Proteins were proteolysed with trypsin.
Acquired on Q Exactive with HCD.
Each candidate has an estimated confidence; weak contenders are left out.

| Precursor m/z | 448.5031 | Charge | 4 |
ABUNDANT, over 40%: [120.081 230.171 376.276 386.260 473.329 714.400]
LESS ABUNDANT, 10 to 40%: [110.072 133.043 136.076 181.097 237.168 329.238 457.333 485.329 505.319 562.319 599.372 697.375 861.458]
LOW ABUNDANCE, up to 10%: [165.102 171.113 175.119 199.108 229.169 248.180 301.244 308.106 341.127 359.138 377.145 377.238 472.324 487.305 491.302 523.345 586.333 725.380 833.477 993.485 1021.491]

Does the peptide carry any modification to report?
Yes (a TMT 6/10/11-plex tag on the N-terminus, carbamidomethylation on C7 and a TMT 6/10/11-plex tag on K12).

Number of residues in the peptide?
The peptide is 12 residues long.

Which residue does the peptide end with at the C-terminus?
It is lysine (K).

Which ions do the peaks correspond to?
{"y1 +K[+229.1629]": 376.276, "y2 +P": 473.329, "y2²⁺": 237.168, "b1 +[+229.1629]-V": 329.238, "b2 +G": 386.260, "b3 +V": 485.329, "b4 +N": 599.372, "b5 +D": 714.400, "b7 +FC[+57.0215]": 1021.491, "y5-NH3²⁺": 377.238, "b5-NH3": 697.375, "a1": 301.244, "a3": 457.333, "int(PT-CO)": 171.113, "int(PT-H2O)": 181.097, "int(PT)": 199.108, "int(FC[+57.0215])": 308.106, "int(C[+57.0215]PT-H2O)": 341.127, "int(C[+57.0215]PT)": 359.138, "int(NDF)": 377.145, "imm F": 120.081, "imm C(cam)": 133.043, "tag ion": 230.171}

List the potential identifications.
- [+229.1629]-VGVNDFC[+57.0215]PTVPK[+229.1629]: near certain

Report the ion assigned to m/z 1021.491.
What appears at m/z 1021.491 is b7, namely the first 7 residues (VGVNDFC), charge 1+.

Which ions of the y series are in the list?
y1 and y2.

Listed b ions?
b1, b2, b3, b4, b5 and b7.

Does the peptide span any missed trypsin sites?
Missed sites: 0.